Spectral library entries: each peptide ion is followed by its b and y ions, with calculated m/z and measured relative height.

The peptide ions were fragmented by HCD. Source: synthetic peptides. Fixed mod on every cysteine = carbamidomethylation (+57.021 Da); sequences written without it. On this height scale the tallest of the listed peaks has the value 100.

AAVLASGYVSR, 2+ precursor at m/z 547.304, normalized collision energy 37
143.081: 18 b2
175.119: 9 y1
242.150: 39 b3
262.151: 4 y2
355.234: 5 b4
361.219: 4 y3
524.283: 5 y4
581.304: 20 y5
668.336: 61 y6
739.373: 100 y7
852.457: 68 y8
951.526: 10 y9

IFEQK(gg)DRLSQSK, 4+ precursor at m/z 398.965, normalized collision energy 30
147.113: 35 y1
234.145: 54 y2
261.160: 27 b2
359.200: 1 y8 3+
359.714: 26 y6 2+
362.203: 11 y3
380.703: 1 b5 2+
390.202: 4 b3
401.886: 2 y9 3+
417.227: 81 y7 2+
444.900: 2 y10 3+
449.235: 24 y4
482.916: 2 b11 3+
493.923: 24 y11 3+
538.296: 60 y8 2+
562.320: 13 y5
602.326: 100 y9 2+
666.847: 88 y10 2+
718.421: 13 y6
833.448: 14 y7
1075.585: 4 y8

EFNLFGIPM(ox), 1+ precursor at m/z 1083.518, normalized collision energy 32
166.053: 9 y1
263.106: 100 y2
277.118: 5 b2
391.161: 27 b3
504.245: 13 b4
651.314: 5 b5
708.335: 17 b6
821.419: 9 b7

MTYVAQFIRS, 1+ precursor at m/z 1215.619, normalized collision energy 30
233.095: 14 b2
262.151: 11 y2
375.235: 24 y3
396.159: 78 b3
495.227: 47 b4
522.303: 24 y4
566.264: 39 b5
650.362: 15 y5
694.323: 49 b6
721.399: 15 y6
820.468: 13 y7
841.391: 54 b7
1110.576: 100 b9

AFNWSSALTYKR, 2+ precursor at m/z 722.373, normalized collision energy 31
175.119: 29 y1
219.113: 26 b2
303.214: 3 y2
333.156: 32 b3
466.277: 7 y3
556.298: 9 y9 2+
567.325: 16 y4
613.320: 24 y10 2+
680.409: 12 y5
686.854: 11 y11 2+
751.446: 17 y6
838.478: 40 y7
925.510: 100 y8
1111.589: 38 y9
1225.632: 21 y10

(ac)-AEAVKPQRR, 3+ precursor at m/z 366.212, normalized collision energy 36
175.119: 100 y1
243.098: 17 b2
278.669: 71 y4 2+
342.717: 52 y5 2+
392.251: 39 y6 2+
427.770: 89 y7 2+
492.291: 52 y8 2+
556.331: 41 y4
684.426: 5 y5

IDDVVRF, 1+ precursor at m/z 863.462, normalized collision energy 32
229.118: 3 b2
322.187: 7 y2
344.145: 36 b3
421.256: 7 y3
443.214: 28 b4
520.324: 65 y4
542.282: 4 b5
635.351: 100 y5
698.383: 17 b6
750.378: 3 y6

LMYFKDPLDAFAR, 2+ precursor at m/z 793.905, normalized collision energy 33
175.119: 6 y1
245.132: 36 b2
246.156: 1 y2
393.224: 2 y3
395.216: 2 y7 2+
408.195: 19 b3
464.262: 25 y4
516.777: 10 y9 2+
555.264: 3 b4
579.289: 3 y5
590.311: 6 y10 2+
671.843: 11 y11 2+
683.359: 1 b5
692.373: 2 y6
737.363: 7 y12 2+
789.425: 100 y7
798.385: 9 b6
904.452: 39 y8
1032.547: 22 y9
1123.549: 1 b9
1179.616: 15 y10
1342.679: 11 y11

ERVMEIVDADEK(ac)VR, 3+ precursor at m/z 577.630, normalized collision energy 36
175.119: 15 y1
274.187: 6 y2
385.219: 3 b3
444.293: 14 y3
516.260: 10 b4
573.336: 35 y4
645.302: 100 b5
688.362: 34 y5
758.387: 49 b6
759.400: 36 y6
857.455: 3 b7
874.427: 62 y7
972.482: 14 b8
973.495: 12 y8

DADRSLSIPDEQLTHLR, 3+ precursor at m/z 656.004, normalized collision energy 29
175.119: 10 y1
187.071: 2 b2
213.135: 3 y3 2+
263.658: 4 y4 2+
288.203: 8 y2
320.200: 3 y5 2+
373.177: 6 b7 2+
384.230: 2 y6 2+
425.262: 13 y3
448.751: 11 y7 2+
458.199: 1 b4
478.246: 2 b9 2+
506.265: 3 y8 2+
526.310: 40 y4
545.231: 2 b5
554.791: 100 y9 2+
600.281: 3 b11 2+
611.333: 4 y10 2+
639.394: 31 y5
658.315: 7 b6
664.310: 1 b12 2+
720.852: 2 b13 2+
745.348: 49 b7
767.452: 16 y6
771.376: 2 b14 2+
839.905: 2 b15 2+
858.432: 92 b8
890.471: 2 y15 2+
896.495: 11 y7
1011.522: 15 y8
1070.511: 10 b10
1108.575: 38 y9
1199.554: 6 b11
1327.612: 4 b12